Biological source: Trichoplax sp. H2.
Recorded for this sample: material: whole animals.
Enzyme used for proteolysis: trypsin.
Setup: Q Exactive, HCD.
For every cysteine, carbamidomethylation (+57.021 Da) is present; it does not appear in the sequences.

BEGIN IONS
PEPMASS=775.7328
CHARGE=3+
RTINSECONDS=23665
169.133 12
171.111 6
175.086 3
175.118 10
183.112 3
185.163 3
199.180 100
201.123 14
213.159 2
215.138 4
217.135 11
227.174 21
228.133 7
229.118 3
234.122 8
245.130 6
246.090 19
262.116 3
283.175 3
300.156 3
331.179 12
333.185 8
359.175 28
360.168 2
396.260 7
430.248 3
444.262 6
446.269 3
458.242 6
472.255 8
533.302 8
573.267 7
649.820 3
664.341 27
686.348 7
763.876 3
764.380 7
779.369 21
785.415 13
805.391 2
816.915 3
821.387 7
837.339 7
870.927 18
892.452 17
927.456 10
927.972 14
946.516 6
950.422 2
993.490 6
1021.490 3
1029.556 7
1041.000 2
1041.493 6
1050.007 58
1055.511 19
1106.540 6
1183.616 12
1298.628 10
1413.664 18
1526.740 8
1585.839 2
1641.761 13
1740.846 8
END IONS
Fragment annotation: 175.12 [y1 +R], 333.19 [y3 +AS], 446.27 [y4 +I], 533.30 [y5 +S], 664.34 [y6 +M], 779.37 [y7 +D], 892.45 [y8 +I], 1055.51 [y9 +Y], 1183.62 [y10 +K], 1298.63 [y11 +D], 649.82 [y11++], 1413.66 [y12 +D], 1526.74 [y13 +I], 763.88 [y13++], 1641.76 [y14 +D], 821.39 [y14++], 1740.85 [y15 +V], 870.93 [y15++], 927.46 [y16++ +I], 1021.49 [y18++ +GM], 1050.01 [y19++ +G], 1106.54 [y20++ +I], 227.17 [b2 +II], 472.26 [b5 +GGM], 1041.00 [y19-H2O++], 1041.49 [y19-NH3++], 199.18 [a2], 444.26 [a5], 171.11 [internal IG], 183.11 [internal SI-H2O], 185.16 [internal IV-CO], 201.12 [internal SI], 213.16 [internal IV], 217.14 [internal MI-CO], 228.13 [internal IGG], 229.12 [internal DI], 245.13 [internal MI], 246.09 [internal GGM], 359.18 [internal IGGM]
Peptide candidates: {"IIGGMIVDIDDKYIDMSIASR": "99%"}
Modifications: none
Elemental formula: C101H169N25O33S2
Precursor mass error: +0.4 ppm
Bonds covered: 18 of 20
Protein match: Oligomycin sensitivity conferral protein (TRIADDRAFT_63937, B3RXR9)
Order taken from the database: G4-M5, A19-S20